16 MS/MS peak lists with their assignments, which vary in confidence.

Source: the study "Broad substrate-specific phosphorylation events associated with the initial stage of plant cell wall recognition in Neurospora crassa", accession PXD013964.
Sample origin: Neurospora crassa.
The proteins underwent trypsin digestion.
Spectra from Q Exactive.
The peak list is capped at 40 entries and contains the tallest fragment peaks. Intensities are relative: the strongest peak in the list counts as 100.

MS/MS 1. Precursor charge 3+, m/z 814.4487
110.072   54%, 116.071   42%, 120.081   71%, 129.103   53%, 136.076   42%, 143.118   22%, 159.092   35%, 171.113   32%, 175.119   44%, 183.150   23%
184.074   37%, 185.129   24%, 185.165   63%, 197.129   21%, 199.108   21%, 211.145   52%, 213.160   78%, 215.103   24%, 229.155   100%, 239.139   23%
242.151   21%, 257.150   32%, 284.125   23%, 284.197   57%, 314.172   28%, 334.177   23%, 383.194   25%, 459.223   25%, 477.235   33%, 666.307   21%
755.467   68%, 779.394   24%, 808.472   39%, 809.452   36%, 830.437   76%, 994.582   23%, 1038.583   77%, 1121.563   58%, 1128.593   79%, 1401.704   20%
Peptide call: VDEPIKDILDGIHNGHIALLTR at M+2
Confidence: 60%
Next best: another sequence or form, 40%
Explained peaks: 175.119 is y1; 994.582 is y9; 215.103 is b2; 779.394 is b7-H2O; 1121.563 is b10-NH3; 110.072 is imm. H

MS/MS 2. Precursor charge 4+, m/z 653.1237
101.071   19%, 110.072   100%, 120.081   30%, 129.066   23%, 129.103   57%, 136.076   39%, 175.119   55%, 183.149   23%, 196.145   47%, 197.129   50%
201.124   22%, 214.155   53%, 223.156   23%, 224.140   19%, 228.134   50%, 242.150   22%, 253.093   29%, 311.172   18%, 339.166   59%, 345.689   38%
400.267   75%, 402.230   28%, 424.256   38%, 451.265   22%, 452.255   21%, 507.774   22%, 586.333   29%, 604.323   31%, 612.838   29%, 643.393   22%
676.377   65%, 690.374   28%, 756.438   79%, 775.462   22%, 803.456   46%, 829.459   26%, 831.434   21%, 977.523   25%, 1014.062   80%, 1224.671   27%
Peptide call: QLGGLLPGGRPPQLPLGQGEKDKPR at M+1
Confidence: 90%
Next best: none
PTMs: none
Chemical formula: C115H194N36O33
Bonds covered: 8 of 24
From protein: Alpha-1,2-mannosyltransferase Kre5 (NCU05680, Q7SAY4)
Location: 6-30
Explained peaks: 175.119 is y1; 400.267 is y3; 643.393 is y5; 829.459 is y7; 507.774 is y9^2; 1224.671 is y11; 612.838 is y11^2; 1014.062 is y19^2; 676.377 is y19^3; 242.150 is b2; 604.323 is y11-NH3^2; 224.140 is b2-H2O; 339.166 is b4-NH3; 451.265 is b5-H2O; 452.255 is b5-NH3; 101.071 is a1; 214.155 is a2; 228.134 is LGG internal

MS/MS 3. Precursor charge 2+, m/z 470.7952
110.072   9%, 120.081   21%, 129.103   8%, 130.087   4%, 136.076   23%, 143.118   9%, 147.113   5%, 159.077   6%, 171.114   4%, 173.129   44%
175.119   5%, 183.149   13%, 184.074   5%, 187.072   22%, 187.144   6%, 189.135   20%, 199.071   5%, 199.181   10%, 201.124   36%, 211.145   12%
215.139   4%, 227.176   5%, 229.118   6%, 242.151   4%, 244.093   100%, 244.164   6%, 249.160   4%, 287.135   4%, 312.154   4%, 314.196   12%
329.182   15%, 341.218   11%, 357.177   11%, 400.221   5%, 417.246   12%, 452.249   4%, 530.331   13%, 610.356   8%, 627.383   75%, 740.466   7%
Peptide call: SLIPLLD(me)R
Confidence: 45%
Next best: SLIPLLDR(me), 40%
Positional isomers that this scan does not fully resolve.
From protein: Chaperonin (NCU04334, Q7RX42)
Location: 10-17
Explained peaks (first sequence): 175.119 is y1; 417.246 is y3; 530.331 is y4; 627.383 is y5; 314.196 is y5^2; 740.466 is y6; 201.124 is b2; 287.135 is y2-NH3; 400.221 is y3-NH3; 610.356 is y5-NH3; 173.129 is a2

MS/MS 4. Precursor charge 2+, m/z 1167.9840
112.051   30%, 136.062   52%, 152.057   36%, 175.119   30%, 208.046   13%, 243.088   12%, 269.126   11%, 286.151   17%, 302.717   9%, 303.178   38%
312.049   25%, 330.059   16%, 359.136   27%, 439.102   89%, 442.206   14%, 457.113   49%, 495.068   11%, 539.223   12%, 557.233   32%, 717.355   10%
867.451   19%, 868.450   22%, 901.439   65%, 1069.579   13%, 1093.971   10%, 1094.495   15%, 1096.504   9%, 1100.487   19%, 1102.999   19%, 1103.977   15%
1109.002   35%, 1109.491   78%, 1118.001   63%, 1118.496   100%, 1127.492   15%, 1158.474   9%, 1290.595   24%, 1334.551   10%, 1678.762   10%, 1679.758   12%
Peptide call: ERSS(ph)DETASPYEPSPTSEQR at M+2
Confidence: 50%
Next best: ERS(ph)SDETASPYEPSPTSEQR at M+2, 30%; ERSSDETAS(ph)PYEPSPTSEQR at M+2, 5%
Positional isomers that this scan does not fully resolve.
From protein: Na(+)/H(+) antiporter 2 (NCU00430, Q7RXS9)
Location: 598-617
Explained peaks (first sequence): 175.119 is y1; 303.178 is y2; 717.355 is y6; 901.439 is y8; 1290.595 is y11; 1678.762 is y15; 286.151 is b2; 269.126 is b2-NH3; 442.206 is b4-H3PO4; 557.233 is b5-H3PO4; 1334.551 is b12-H3PO4; 1118.001 is precursor-H3PO4^2; 1158.474 is precursor-NH3^2; 1118.496 is precursor-H3PO4^2 M+1; 1679.758 is y15 M+1

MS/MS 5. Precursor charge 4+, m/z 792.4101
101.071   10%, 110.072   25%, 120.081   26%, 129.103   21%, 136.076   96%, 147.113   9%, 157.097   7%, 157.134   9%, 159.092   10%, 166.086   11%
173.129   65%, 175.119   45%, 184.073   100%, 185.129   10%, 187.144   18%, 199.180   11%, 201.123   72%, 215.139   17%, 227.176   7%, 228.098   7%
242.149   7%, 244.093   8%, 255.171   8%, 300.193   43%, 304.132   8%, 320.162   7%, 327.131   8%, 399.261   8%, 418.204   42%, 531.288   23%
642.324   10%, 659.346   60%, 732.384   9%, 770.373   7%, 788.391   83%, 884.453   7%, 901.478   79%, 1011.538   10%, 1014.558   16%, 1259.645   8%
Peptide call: SLVVM(ox)GVADAVHIATYYVGSTLLEQLNER at M+2
Confidence: 85%
Next best: another sequence or form, 15%
PTMs: oxidation on M5
Chemical formula: C140H226N36O45S
Bonds covered: 11 of 28
From protein: KH domain RNA binding protein (NCU09237, Q7SCU3)
Location: 255-283
Explained peaks: 175.119 is y1; 418.204 is y3; 531.288 is y4; 659.346 is y5; 788.391 is y6; 901.478 is y7; 1014.558 is y8; 1259.645 is y11; 201.123 is b2; 300.193 is b3; 399.261 is b4; 642.324 is y5-NH3; 770.373 is y6-H2O; 884.453 is y7-NH3; 173.129 is a2; 129.103 is GV-CO internal; 157.097 is GV internal; 157.134 is IA-CO internal; 185.129 is IA internal; 187.144 is TL-CO internal; 199.180 is LL-CO internal; 215.139 is TL internal; 227.176 is LL internal; 242.149 is QL internal; 244.093 is NE internal; 304.132 is VM(ox)G internal; 320.162 is YVG internal; 101.071 is imm. Q; 110.072 is imm. H; 136.076 is imm. Y

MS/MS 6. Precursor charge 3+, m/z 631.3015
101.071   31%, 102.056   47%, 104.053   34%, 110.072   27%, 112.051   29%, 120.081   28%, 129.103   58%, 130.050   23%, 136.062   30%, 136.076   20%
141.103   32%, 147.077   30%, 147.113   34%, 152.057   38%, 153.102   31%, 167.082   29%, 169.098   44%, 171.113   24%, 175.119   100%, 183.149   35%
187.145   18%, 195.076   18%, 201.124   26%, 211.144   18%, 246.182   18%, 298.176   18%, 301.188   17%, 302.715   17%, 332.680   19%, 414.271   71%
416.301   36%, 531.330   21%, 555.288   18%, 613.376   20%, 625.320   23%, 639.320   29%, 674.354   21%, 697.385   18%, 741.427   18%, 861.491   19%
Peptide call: AGTPISMPS(ph)PMQAQPAVK at M+1
Confidence: 60%
Next best: AGTPIS(ph)MPSPMQAQPAVK at M+1, 15%; AGT(ph)PISMPSPMQAQPAVK at M+1, 15%; another sequence or form, 10%
Positional isomers that this scan does not fully resolve.
From protein: Uncharacterized protein (NCU05565, V5ILF0)
Location: 138-155
Explained peaks (first sequence): 147.113 is y1; 246.182 is y2; 414.271 is y4; 741.427 is y7; 129.103 is y1-H2O; 101.071 is a2; 104.053 is imm. M

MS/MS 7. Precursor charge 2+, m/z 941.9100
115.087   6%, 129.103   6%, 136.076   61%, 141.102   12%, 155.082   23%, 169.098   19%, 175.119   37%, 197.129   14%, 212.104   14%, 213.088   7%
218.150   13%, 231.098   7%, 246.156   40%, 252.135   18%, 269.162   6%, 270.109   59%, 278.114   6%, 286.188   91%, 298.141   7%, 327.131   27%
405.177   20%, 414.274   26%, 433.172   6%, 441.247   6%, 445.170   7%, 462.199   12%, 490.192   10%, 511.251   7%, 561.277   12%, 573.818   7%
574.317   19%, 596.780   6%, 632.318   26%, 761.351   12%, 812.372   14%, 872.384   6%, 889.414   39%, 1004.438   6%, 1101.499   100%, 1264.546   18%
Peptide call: AGYGPGDYPDQEAWEAR at M+1
Confidence: 99%
Next best: none
PTMs: none
Chemical formula: C83H112N22O29
Bonds covered: 9 of 16
From protein: Glutathione synthetase (NCU06191, U9WGH7)
Location: 336-352
Explained peaks: 175.119 is y1; 246.156 is y2; 561.277 is y4; 632.318 is y5; 761.351 is y6; 889.414 is y7; 1004.438 is y8; 1101.499 is y9; 1264.546 is y10; 872.384 is y7-NH3; 155.082 is GP internal; 212.104 is GPG internal; 213.088 is PD internal; 270.109 is PGD internal; 278.114 is GYG internal; 327.131 is GPGD internal; 433.172 is PGDY internal; 136.076 is imm. Y

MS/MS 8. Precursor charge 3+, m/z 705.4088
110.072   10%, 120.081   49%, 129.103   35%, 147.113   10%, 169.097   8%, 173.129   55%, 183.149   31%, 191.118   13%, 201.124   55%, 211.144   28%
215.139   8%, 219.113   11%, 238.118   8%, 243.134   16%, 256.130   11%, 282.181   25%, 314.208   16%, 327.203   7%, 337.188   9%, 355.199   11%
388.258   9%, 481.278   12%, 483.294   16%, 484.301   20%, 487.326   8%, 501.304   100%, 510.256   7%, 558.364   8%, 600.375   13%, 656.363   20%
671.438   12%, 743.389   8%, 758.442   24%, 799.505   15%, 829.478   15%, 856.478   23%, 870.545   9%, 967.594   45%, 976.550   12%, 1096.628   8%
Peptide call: TVKPTESIPLAFASAVPGTVK at M+1
Confidence: 99%
Next best: none
PTMs: none
Chemical formula: C97H161N23O29
Bonds covered: 10 of 20
From protein: AMP-activated protein kinase glycogen-binding domain-containing protein (NCU03870, V5IM39)
Location: 660-680
Explained peaks: 147.113 is y1; 501.304 is y5; 600.375 is y6; 758.442 is y8; 829.478 is y9; 976.550 is y10; 201.124 is b2; 656.363 is b6; 743.389 is b7; 856.478 is b8; 129.103 is y1-H2O; 483.294 is y5-H2O; 327.203 is y7-H2O^2; 173.129 is a2; 183.149 is IP-CO internal; 191.118 is AF-CO internal; 211.144 is IP internal; 219.113 is AF internal; 238.118 is PGT-H2O internal; 256.130 is PGT internal; 282.181 is PLA internal; 355.199 is SAVP internal; 120.081 is imm. F

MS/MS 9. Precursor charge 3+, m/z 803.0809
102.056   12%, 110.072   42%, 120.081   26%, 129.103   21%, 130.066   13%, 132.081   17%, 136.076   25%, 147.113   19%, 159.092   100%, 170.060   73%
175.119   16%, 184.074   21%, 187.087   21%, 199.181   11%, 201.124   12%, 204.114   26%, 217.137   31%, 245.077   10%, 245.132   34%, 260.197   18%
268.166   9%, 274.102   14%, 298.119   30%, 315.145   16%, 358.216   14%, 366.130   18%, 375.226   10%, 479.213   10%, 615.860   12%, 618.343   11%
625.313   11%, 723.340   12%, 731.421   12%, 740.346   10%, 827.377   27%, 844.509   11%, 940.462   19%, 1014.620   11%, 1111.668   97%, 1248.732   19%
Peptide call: WQADSDNDILHPGIIIAAMGLR at M+1
Confidence: 85%
Next best: another sequence or form, 15%
PTMs: none
Chemical formula: C106H168N30O32S
Bonds covered: 8 of 21
From protein: FACT complex subunit ctc-2 (ctc-2, Q8X0X6)
Location: 269-290
Explained peaks: 175.119 is y1; 618.343 is y6; 731.421 is y7; 844.509 is y8; 1014.620 is y10; 1111.668 is y11; 1248.732 is y12; 315.145 is b2; 298.119 is b2-NH3; 268.166 is PGI internal; 274.102 is ADS internal; 110.072 is imm. H; 159.092 is imm. W

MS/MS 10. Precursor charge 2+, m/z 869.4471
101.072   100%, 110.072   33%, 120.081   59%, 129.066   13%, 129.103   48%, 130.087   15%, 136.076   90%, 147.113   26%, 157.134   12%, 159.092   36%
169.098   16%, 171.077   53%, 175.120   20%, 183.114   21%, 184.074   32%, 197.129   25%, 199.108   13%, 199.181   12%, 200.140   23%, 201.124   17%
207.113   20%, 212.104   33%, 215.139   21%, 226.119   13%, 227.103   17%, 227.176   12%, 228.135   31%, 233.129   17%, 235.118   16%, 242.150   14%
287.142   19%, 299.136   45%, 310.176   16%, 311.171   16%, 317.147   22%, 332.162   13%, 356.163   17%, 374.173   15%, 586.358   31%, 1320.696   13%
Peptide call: STQVPSFLLEDQLMK at M+2
Confidence: 50%
Next best: GPGVWGPSSRGRGPAGSR, 15%; another sequence or form, 35%
More than one peptide fits the precursor and some of the fragments.
Explained peaks (first sequence): 147.113 is y1; 1320.696 is y11; 317.147 is b3; 129.103 is y1-H2O; 130.087 is y1-NH3; 171.077 is b2-H2O; 299.136 is b3-H2O; 332.162 is PSF internal; 101.072 is imm. Q; 120.081 is imm. F

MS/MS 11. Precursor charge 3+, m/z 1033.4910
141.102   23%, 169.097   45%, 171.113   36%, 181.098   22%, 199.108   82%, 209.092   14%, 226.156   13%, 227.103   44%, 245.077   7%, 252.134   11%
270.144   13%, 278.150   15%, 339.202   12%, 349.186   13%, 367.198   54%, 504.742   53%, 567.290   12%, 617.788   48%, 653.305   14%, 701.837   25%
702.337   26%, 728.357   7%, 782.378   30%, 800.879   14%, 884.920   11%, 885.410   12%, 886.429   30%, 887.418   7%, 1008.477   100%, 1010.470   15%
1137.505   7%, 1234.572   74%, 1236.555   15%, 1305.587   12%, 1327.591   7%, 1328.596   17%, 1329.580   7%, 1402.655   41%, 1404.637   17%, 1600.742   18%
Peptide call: DEPKNESTASAPTPAPTPAPEPENTSFTGR at M+2
Confidence: 85%
Next best: another sequence or form, 15%
PTMs: none
Chemical formula: C131H202N36O51
Bonds covered: 10 of 29
From protein: Dihydrolipoyllysine-residue acetyltransferase component of pyruvate dehydrogenase complex, mitochondrial (mrp-3, P20285)
Location: 138-167
Explained peaks: 567.290 is y5; 782.378 is y7; 1008.477 is y9; 504.742 is y9^2; 1137.505 is y10; 1234.572 is y11; 617.788 is y11^2; 1305.587 is y12; 653.305 is y12^2; 1402.655 is y13; 701.837 is y13^2; 1600.742 is y15; 800.879 is y15^2; 884.920 is y17^2; 245.077 is b2; 1328.596 is b13; 227.103 is b4-NH3^2; 887.418 is b18-H2O^2; 141.102 is AP-CO internal; 169.097 is AP internal; 171.113 is PT-CO internal; 181.098 is PT-H2O internal; 199.108 is PT internal; 226.156 is PK internal; 252.134 is APT-H2O internal; 270.144 is APT internal; 367.198 is APTP internal; 702.337 is y13^2 M+1

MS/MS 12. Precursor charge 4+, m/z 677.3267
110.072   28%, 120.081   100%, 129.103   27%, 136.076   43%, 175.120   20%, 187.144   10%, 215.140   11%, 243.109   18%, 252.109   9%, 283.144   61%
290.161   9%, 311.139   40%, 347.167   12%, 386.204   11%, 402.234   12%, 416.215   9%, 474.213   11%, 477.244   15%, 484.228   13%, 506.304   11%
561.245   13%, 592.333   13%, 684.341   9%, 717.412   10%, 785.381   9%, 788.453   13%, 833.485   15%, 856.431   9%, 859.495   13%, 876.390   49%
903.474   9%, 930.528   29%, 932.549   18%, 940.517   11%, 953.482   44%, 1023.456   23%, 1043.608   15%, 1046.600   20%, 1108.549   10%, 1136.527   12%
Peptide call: RMADSLSDFLIN(deam)QNFPATSIHGDR
Confidence: 35%
Next best: RMADSLSDFLINQN(deam)FPATSIHGDR, 35%; RMADSLSDFLINQ(deam)NFPATSIHGDR, 10%; RMADSLSDFLINQNFPATSIHGDR at M+1, 10%
A deamidated peptide is hard to tell from a heavier isotope of the unmodified one.
From protein: ATP-dependent RNA helicase ded1 (drh-9, Q9P6U9)
Location: 464-487
Explained peaks (first sequence): 175.120 is y1; 347.167 is y3; 484.228 is y4; 684.341 is y6; 785.381 is y7; 856.431 is y8; 953.482 is y9; 477.244 is y9^2; 474.213 is b4; 561.245 is b5; 876.390 is b8; 1023.456 is b9; 1136.527 is b10; 1108.549 is y20-NH3^2; 243.109 is QN internal; 110.072 is imm. H; 120.081 is imm. F

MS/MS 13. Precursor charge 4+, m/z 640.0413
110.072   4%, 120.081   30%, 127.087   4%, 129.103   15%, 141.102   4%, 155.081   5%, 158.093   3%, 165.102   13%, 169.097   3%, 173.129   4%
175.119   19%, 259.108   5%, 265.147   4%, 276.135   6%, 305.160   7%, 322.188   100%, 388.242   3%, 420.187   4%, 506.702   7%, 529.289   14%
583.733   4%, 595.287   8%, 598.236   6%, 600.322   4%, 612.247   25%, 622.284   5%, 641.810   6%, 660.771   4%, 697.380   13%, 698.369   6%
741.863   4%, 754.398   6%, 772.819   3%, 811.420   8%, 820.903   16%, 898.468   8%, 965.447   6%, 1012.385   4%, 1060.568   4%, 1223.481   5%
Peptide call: NMDRDHEGGPGGPPSGPSGGPAPWAR at M+1
Confidence: 90%
Next best: none
PTMs: none
Chemical formula: C107H158N36O36S
Bonds covered: 12 of 25
From protein: Branchpoint-bridging protein (bbp-1, Q8NIW7)
Location: 448-473
Explained peaks: 175.119 is y1; 529.289 is y4; 265.147 is y4^2; 600.322 is y5; 697.380 is y6; 754.398 is y7; 811.420 is y8; 898.468 is y9; 259.108 is b4^2; 1012.385 is b9; 506.702 is b9^2; 583.733 is b11^2; 1223.481 is b12; 612.247 is b12^2; 660.771 is b13^2; 158.093 is y1-NH3; 820.903 is y19-H2O^2; 772.819 is b16-NH3^2; 110.072 is imm. H

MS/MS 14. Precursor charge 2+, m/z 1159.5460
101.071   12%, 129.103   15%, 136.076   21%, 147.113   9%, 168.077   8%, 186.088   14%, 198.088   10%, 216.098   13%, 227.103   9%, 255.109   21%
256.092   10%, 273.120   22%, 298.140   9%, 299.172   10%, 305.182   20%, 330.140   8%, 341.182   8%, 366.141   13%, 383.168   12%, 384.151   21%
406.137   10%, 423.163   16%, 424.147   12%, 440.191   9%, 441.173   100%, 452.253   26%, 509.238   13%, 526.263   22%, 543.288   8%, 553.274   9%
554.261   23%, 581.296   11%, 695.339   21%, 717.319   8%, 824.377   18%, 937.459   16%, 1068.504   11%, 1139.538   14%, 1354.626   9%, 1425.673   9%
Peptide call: QGSQGIYSAASQAMLENEFGTK at M+1
Confidence: 99%
Next best: none
PTMs: none
Chemical formula: C98H153N27O36S
Bonds covered: 13 of 21
From protein: RNA binding protein (NCU02765, Q7SE29)
Location: 56-77
Explained peaks: 147.113 is y1; 305.182 is y3; 452.253 is y4; 581.296 is y5; 695.339 is y6; 824.377 is y7; 937.459 is y8; 1068.504 is y9; 1139.538 is y10; 1354.626 is y12; 1425.673 is y13; 186.088 is b2; 273.120 is b3; 129.103 is y1-H2O; 168.077 is b2-H2O; 255.109 is b3-H2O; 256.092 is b3-NH3; 383.168 is b4-H2O; 384.151 is b4-NH3; 440.191 is b5-H2O; 441.173 is b5-NH3; 553.274 is b6-H2O; 554.261 is b6-NH3; 717.319 is b7-NH3; 101.071 is a1; 198.088 is SQ-H2O internal; 216.098 is SQ internal; 299.172 is QGI internal; 330.140 is GSQG internal; 136.076 is imm. Y

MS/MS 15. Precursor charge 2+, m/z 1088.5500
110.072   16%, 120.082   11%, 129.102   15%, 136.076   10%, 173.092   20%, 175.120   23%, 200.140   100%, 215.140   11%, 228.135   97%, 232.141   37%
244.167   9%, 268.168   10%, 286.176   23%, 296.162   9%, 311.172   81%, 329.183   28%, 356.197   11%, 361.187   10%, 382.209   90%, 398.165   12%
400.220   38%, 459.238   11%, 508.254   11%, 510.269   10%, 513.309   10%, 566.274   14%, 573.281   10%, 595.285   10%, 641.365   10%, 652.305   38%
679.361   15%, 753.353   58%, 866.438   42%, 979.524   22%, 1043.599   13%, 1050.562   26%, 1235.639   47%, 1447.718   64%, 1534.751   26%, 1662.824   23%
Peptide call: NITALGASPDGQALLTGSFEGR at M+1
Confidence: 99%
Next best: none
PTMs: none
Chemical formula: C93H151N27O33
Bonds covered: 17 of 21
From protein: WD repeat containing protein 2 (NCU03944, Q7RZB7)
Location: 327-348
Explained peaks: 175.120 is y1; 232.141 is y2; 361.187 is y3; 508.254 is y4; 595.285 is y5; 652.305 is y6; 753.353 is y7; 866.438 is y8; 979.524 is y9; 1050.562 is y10; 1235.639 is y12; 1447.718 is y14; 1534.751 is y15; 1662.824 is y17; 228.135 is b2; 329.183 is b3; 400.220 is b4; 513.309 is b5; 641.365 is b7; 311.172 is b3-H2O; 382.209 is b4-H2O; 200.140 is a2; 173.092 is TA internal; 215.140 is IT internal; 268.168 is ITA-H2O internal; 286.176 is ITA internal; 398.165 is PDGQ internal; 120.082 is imm. F

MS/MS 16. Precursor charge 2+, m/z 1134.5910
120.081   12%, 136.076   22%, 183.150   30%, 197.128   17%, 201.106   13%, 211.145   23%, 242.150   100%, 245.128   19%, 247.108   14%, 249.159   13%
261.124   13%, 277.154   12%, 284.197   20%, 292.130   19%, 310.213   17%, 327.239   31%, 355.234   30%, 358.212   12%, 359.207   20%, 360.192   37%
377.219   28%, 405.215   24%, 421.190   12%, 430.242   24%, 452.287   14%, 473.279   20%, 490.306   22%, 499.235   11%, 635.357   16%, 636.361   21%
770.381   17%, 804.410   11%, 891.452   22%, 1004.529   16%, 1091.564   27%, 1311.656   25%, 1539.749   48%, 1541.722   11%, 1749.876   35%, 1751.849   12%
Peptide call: AGLLYPLPMGYSLSSTSVAPSR at M+1
Confidence: 99%
Next best: none
PTMs: none
Chemical formula: C102H163N25O31S
Bonds covered: 11 of 21
From protein: Mitochondrial outer membrane beta-barrel protein Tob55 (tob55, V5IKW7)
Location: 352-373
Explained peaks: 359.207 is y3; 430.242 is y4; 804.410 is y8; 891.452 is y9; 1004.529 is y10; 1091.564 is y11; 1311.656 is y13; 1539.749 is y15; 770.381 is y15^2; 1749.876 is y17; 242.150 is b3; 355.234 is b4; 245.128 is y2-NH3; 327.239 is a4; 183.150 is PL-CO internal; 211.145 is PL internal; 249.159 is LY-CO internal; 261.124 is YP internal; 277.154 is LY internal; 284.197 is GLL internal; 136.076 is imm. Y